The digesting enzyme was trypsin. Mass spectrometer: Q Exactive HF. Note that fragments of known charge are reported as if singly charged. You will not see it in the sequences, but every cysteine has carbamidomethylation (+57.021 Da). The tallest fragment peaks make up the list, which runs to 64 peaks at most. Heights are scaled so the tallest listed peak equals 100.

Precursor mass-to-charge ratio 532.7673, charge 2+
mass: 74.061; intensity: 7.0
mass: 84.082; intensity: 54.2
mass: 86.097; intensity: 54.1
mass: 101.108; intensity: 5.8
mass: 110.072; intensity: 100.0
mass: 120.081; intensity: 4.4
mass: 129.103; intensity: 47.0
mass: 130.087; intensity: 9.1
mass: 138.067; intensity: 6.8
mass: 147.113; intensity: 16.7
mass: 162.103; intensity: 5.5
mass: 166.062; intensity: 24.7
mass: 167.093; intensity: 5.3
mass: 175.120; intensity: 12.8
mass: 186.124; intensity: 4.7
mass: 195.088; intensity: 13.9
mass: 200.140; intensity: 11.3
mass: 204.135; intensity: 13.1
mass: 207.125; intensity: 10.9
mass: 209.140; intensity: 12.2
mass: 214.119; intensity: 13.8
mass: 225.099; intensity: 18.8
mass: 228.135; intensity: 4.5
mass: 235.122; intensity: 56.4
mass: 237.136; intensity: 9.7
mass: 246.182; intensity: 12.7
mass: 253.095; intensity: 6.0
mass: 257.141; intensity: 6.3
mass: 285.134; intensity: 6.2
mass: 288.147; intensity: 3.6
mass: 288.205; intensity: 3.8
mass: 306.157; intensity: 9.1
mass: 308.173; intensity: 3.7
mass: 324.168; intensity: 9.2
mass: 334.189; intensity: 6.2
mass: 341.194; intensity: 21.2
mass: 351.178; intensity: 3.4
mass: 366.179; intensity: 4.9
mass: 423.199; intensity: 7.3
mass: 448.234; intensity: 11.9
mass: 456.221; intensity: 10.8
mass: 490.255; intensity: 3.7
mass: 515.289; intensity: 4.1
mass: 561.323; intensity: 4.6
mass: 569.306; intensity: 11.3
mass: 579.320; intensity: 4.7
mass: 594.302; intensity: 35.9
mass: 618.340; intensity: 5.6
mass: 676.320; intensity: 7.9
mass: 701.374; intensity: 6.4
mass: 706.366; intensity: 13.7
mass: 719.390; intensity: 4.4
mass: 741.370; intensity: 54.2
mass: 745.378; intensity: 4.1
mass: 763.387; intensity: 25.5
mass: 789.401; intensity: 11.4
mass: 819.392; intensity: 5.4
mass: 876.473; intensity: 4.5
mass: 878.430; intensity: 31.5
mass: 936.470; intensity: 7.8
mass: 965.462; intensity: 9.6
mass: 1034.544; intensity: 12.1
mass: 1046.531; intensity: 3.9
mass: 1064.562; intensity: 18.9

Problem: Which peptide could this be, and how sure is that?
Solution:
#1 VSHFGSQFR [confident, 99%]

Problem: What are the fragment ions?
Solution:
ion	m/z
y1	175.120
y5	594.302
y6	741.370
y7	878.430
y8	965.462
b3	324.168
b3-H2O	306.157
immonium H	110.072
immonium F	120.081

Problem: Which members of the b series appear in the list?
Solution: b3.